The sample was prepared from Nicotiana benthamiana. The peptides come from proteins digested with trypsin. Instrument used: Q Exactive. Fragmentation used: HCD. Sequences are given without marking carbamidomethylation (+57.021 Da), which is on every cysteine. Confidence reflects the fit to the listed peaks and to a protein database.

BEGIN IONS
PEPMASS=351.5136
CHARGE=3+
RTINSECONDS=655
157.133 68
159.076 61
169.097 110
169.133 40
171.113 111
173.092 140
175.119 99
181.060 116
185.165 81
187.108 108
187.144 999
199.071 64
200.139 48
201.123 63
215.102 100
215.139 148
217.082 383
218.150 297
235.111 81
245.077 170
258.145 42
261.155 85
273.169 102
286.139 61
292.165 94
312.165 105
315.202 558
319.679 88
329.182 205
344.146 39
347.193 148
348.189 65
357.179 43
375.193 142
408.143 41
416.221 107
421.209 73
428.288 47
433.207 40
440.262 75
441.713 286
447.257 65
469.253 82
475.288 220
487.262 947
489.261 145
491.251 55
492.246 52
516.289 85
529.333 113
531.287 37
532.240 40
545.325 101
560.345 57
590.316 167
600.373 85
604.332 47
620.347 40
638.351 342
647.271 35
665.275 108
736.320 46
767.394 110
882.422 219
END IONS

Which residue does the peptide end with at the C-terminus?
Lysine, K.

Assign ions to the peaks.
171.113 [b2+], 200.139 [y2-H2O+], 201.123 [y2-NH3+], 218.150 [y2+], 258.145 [a3+], 286.139 [b3+], 319.679 [y5++], 329.182 [y3-H2O+], 344.146 [internal-VDE], 347.193 [y3+], 375.193 [y6-H2O++], 408.143 [internal-DEY], 421.209 [internal-EYK], 441.713 [y7++], 475.288 [y4+], 491.251 [y8++], 492.246 [internal-YKEA], 620.347 [y5-H2O+], 638.351 [y5+], 767.394 [y6+], 882.422 [y7+]

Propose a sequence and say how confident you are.
* AVDEYKEAK (confidence 99%)
Probable second peptide in the scan: TATIPAK/2 at m/z 351.21, with 173.092 [b2+], 315.202 [y3+], 428.288 [y4+], 529.333 [y5+], 600.373 [y6+]